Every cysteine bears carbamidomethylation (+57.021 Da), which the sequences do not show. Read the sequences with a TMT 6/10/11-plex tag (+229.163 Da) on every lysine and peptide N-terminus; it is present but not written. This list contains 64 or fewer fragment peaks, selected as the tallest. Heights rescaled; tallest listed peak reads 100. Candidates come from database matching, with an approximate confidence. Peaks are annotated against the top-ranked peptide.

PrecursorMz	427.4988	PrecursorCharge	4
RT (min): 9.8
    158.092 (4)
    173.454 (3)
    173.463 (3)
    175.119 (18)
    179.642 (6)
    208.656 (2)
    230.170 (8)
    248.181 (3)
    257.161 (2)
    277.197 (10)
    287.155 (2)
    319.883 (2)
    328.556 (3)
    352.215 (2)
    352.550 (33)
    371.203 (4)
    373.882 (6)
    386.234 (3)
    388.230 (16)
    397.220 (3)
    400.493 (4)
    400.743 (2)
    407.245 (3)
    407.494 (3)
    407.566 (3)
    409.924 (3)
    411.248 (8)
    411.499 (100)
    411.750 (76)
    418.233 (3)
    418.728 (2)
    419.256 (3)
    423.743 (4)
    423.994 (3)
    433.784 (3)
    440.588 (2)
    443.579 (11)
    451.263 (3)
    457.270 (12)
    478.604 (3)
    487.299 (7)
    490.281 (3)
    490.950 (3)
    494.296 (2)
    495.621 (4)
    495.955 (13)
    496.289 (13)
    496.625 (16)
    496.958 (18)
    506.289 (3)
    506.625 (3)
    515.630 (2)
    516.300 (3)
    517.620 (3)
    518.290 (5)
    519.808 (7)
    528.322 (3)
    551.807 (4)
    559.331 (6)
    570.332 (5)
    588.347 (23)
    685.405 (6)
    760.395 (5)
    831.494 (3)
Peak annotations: 175.12 y1+, 388.23 y3+, 487.30 y4+, 588.35 y5+, 760.40 y7+, 559.33 y8++, 373.88 b6+++, 407.57 b7+++, 440.59 b8+++, 478.60 b9+++, 158.09 y1-NH3+, 257.16 y2-NH3+, 371.20 y3-NH3+, 570.33 y5-H2O+, 287.16 b3-NH3++, 494.30 b5-NH3++, 551.81 b6-NH3++, 411.50 precursor-CH4SO++++, 230.17 whole tag, 411.75 precursor-CH4SO++++ isotope
Best candidate: RGM(+15.99)KGDTVNVR - 0.99
Modified residues: oxidation on M3
Chemical formula: C65[13C]8H129N21[15N]2O21S
Monoisotopic mass: 1705.9663 Da
Mass error: -0.1 ppm
Backbone bonds with an ion: 7 of 10
Species: Homo sapiens
Neutral mass: 1705.966 Da
Order taken from the database: R1-M3, G5-D6

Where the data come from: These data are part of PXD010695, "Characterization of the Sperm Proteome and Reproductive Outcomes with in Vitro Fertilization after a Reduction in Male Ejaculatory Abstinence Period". Sample from Homo sapiens. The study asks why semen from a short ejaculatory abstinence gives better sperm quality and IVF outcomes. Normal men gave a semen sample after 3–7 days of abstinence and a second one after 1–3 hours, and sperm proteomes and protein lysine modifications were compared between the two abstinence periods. Conditions of this sample: material: sperm from semen; clinical group: normal. Protease: trypsin. Fragment spectra were generated by HCD and measured on Orbitrap Fusion.